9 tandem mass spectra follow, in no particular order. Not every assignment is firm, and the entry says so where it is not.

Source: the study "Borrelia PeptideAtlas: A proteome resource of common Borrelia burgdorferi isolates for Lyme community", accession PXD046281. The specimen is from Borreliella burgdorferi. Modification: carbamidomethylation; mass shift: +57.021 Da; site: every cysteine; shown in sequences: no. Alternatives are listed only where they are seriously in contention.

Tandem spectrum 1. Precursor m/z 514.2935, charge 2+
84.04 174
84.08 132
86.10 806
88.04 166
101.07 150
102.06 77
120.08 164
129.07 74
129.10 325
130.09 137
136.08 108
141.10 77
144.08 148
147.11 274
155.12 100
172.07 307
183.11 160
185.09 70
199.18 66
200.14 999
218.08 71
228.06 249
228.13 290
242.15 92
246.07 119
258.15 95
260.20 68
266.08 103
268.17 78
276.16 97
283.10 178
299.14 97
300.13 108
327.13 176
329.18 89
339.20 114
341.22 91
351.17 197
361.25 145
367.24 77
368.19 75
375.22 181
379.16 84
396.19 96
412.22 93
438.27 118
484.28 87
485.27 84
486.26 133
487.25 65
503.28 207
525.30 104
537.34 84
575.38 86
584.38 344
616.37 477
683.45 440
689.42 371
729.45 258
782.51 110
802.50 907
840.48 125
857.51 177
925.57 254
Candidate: (+42.01)-QQLLQVEK
Estimated confidence: 99%
Alternatives: none found
Monoisotopic mass: 1026.5710 Da
Peak assignments: 84.04 immonium E-H2O, 84.08 immonium K-NH3, 86.10 immonium L/I, 101.07 immonium Q, 102.06 immonium E, 129.10 y1-H2O, 130.09 y1-NH3, 147.11 y1, 258.15 y2-H2O, 276.16 y2, 299.14 b2, 341.22 LQV internal, 375.22 y3, 412.22 b3, 485.27 y4-H2O, 486.26 y4-NH3, 487.25 y4-NH3 iso1, 503.28 y4, 525.30 b4, 616.37 y5, 729.45 y6, 840.48 y7-NH3, 857.51 y7

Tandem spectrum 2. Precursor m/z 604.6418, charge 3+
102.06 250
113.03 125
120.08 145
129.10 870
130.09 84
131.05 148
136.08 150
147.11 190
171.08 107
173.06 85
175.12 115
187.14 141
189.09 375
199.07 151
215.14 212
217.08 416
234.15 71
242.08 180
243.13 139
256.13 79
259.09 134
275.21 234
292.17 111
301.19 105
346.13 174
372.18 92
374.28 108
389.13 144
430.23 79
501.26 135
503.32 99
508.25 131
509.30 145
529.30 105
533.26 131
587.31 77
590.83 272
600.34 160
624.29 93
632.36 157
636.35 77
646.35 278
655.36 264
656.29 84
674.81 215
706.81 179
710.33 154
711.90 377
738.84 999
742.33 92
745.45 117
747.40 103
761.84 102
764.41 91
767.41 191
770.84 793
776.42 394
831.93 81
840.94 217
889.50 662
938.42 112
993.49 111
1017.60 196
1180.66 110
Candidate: (+42.01)-SEEIEYKGSLEEVKK selected as M+2
Estimated confidence: 99%
Alternatives: none found
Monoisotopic mass: 1808.9044 Da
Peak assignments: 102.06 a1, 129.10 y1-H2O, 130.09 y1-NH3, 136.08 immonium Y, 147.11 y1, 259.09 b2, 275.21 y2, 372.18 EEI internal, 374.28 y3, 503.32 y4, 509.30 y9^2, 590.83 y10^2, 632.36 y5, 646.35 y11-H2O^2, 655.36 y11^2, 711.90 y12^2, 745.45 y6, 767.41 y13-H2O^2, 776.42 y13^2, 831.93 y14-H2O^2, 840.94 y14^2, 889.50 y8, 1017.60 y9, 1180.66 y10

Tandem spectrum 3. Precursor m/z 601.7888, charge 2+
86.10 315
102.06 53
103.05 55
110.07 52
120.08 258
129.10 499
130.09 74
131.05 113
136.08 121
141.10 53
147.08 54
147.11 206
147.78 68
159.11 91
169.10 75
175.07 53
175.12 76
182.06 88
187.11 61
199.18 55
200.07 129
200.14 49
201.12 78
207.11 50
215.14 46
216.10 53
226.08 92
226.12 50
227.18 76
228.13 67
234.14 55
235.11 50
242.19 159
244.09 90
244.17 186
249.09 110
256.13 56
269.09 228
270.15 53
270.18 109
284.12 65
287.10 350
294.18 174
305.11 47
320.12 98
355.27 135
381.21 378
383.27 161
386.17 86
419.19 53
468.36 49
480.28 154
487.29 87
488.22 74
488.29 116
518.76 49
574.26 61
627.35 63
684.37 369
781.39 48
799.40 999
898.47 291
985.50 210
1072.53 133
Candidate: (+42.01)-SSSVDGFVSFK selected as M+1
Estimated confidence: 99%
Alternatives: none found
Monoisotopic mass: 1200.5663 Da
Peak assignments: 102.06 a1, 120.08 immonium F, 129.10 y1-H2O, 130.09 y1-NH3, 147.08 SS-CO internal, 147.11 y1, 159.11 SV-CO internal, 169.10 SV-H2O internal, 175.07 SS internal, 187.11 SV internal, 207.11 SF-CO internal, 235.11 SF internal, 294.18 y2, 320.12 DGF internal, 381.21 y3, 419.19 VDGF internal, 480.28 y4, 627.35 y5, 684.37 y6, 781.39 y7-H2O, 799.40 y7, 898.47 y8, 985.50 y9, 1072.53 y10

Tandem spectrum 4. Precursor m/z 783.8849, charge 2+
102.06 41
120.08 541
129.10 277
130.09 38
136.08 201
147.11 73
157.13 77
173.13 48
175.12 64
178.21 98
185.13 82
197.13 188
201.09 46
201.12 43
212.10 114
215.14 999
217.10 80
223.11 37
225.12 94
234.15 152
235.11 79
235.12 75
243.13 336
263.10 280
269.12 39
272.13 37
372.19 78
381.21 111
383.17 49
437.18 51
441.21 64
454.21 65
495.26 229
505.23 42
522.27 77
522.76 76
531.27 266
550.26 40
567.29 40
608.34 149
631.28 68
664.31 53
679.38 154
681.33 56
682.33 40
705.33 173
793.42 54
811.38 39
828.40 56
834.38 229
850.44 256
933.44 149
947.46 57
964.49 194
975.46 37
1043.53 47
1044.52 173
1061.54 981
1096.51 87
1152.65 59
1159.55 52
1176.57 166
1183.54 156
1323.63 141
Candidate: EIFN(+0.98)PNGNALNFSK selected as M+1
Estimated confidence: 99%
Alternatives: none found
Monoisotopic mass: 1564.7522 Da
Peak assignments: 102.06 a1, 120.08 immonium F, 129.10 y1-H2O, 130.09 y1-NH3, 147.11 y1, 157.13 AL-CO internal, 185.13 AL internal, 212.10 PN internal, 215.14 a2, 217.10 FS-H2O internal, 225.12 b2-H2O, 234.15 y2, 235.11 FS internal, 243.13 b2, 263.10 FN(+0.98) internal, 269.12 PNG internal, 372.19 b3-H2O, 381.21 y3, 383.17 PNGN internal, 454.21 PNGNA internal, 495.26 y4, 505.23 b4, 522.27 y10-H2O^2, 522.76 y10-NH3^2, 531.27 y10^2, 567.29 PNGNAL internal, 608.34 y5, 679.38 y6, 793.42 y7, 850.44 y8, 947.46 y9-NH3, 964.49 y9, 1043.53 y10-H2O, 1044.52 y10-NH3, 1061.54 y10, 1159.55 y11-NH3, 1176.57 y11, 1323.63 y12

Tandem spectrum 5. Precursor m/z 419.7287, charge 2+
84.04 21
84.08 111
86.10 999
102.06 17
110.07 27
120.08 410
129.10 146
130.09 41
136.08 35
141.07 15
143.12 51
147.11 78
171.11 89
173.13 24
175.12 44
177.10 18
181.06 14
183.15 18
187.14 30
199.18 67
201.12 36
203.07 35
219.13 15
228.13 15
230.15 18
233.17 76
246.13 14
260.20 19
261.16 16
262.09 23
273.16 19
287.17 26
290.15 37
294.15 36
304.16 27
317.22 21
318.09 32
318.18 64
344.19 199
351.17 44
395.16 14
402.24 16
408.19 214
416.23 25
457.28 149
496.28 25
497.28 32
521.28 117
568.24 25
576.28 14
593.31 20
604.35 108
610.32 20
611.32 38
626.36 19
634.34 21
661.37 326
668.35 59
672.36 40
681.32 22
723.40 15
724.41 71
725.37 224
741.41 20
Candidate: IGFIGGM(+15.99)K
Estimated confidence: 99%
Alternatives: none found
Monoisotopic mass: 837.4419 Da
Peak assignments: 84.08 immonium K-NH3, 86.10 immonium L/I, 120.08 immonium F, 129.10 y1-H2O, 130.09 y1-NH3, 143.12 a2, 147.11 y1, 171.11 b2, 228.13 IGG internal, 230.15 y2-CH4SO, 233.17 FI-CO internal, 261.16 FI internal, 262.09 GGM(+15.99) internal, 287.17 y3-CH4SO, 294.15 y2, 318.18 b3, 344.19 y4-CH4SO, 351.17 y3, 408.19 y4, 457.28 y5-CH4SO, 521.28 y5, 604.35 y6-CH4SO, 661.37 y7-CH4SO, 668.35 y6, 725.37 y7

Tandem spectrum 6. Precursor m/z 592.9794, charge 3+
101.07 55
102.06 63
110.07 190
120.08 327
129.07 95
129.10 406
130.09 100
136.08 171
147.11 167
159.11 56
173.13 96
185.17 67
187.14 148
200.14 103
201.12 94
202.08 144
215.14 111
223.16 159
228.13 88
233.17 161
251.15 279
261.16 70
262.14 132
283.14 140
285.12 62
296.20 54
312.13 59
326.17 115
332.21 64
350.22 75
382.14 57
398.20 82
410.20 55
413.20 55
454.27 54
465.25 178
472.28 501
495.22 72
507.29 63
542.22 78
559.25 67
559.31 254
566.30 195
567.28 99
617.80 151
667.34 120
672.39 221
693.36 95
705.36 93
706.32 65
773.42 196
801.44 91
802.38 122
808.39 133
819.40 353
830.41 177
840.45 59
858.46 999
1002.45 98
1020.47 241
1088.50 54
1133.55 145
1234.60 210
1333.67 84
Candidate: no peptide assigned

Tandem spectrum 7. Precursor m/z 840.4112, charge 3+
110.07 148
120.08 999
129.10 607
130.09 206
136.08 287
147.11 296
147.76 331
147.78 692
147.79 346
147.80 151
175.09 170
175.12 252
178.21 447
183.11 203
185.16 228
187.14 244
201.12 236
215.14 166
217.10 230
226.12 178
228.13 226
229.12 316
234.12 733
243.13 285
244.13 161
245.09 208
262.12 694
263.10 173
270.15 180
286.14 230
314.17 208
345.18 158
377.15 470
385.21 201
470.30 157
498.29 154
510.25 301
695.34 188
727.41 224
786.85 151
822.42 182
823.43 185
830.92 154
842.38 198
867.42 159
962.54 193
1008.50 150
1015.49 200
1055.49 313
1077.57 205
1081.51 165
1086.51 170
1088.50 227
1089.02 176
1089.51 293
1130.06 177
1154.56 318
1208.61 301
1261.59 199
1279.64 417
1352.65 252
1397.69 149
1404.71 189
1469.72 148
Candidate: unknown

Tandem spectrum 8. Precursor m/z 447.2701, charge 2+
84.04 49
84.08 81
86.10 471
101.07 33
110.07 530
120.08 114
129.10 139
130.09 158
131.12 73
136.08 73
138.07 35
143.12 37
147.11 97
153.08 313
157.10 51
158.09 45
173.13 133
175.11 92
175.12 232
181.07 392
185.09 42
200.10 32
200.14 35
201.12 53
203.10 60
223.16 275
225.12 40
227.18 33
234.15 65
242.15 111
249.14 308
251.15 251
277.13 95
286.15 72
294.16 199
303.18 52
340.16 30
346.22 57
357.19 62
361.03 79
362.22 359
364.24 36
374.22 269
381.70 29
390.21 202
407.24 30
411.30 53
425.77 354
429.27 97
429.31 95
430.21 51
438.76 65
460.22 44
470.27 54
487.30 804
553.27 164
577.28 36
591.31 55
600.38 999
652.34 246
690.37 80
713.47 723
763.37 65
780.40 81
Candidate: (+42.01)-HLLLAQR selected as M+1
Estimated confidence: 90%
Alternatives: none found
Monoisotopic mass: 891.5290 Da
Peak assignments: 84.04 immonium Q-NH3, 86.10 immonium L/I, 101.07 immonium Q, 110.07 immonium H, 158.09 y1-NH3, 175.12 y1, 200.10 AQ internal, 227.18 LL internal, 286.15 y2-NH3, 303.18 y2, 357.19 y3-NH3, 374.22 y3, 411.30 LLLA internal, 470.27 y4-NH3, 487.30 y4, 600.38 y5, 713.47 y6

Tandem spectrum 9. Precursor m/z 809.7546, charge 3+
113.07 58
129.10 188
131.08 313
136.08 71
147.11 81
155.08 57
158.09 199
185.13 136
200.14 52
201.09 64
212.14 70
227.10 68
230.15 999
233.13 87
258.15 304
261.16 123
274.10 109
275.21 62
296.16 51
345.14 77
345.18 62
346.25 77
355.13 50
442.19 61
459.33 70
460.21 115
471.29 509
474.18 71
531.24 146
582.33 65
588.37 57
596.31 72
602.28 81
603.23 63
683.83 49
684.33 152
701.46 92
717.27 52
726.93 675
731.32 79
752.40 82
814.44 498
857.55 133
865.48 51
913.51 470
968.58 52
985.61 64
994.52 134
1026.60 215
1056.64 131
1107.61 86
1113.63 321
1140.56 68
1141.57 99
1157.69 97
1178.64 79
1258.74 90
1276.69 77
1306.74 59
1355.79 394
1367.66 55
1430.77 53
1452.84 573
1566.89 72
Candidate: (+42.01)-TVSMAAEENPPTTAQGVLEIAKK
Estimated confidence: 99%
Alternatives: none found
Monoisotopic mass: 2426.2363 Da
Peak assignments: 129.10 y1-H2O, 147.11 y1, 275.21 y2, 296.16 PPT internal, 346.25 y3, 459.33 y4, 588.37 y5, 596.31 PPTTAQ internal, 701.46 y6, 726.93 y14^2, 857.55 y8, 968.58 y9-NH3, 985.61 y9, 1056.64 y10, 1157.69 y11, 1258.74 y12, 1355.79 y13, 1452.84 y14, 1566.89 y15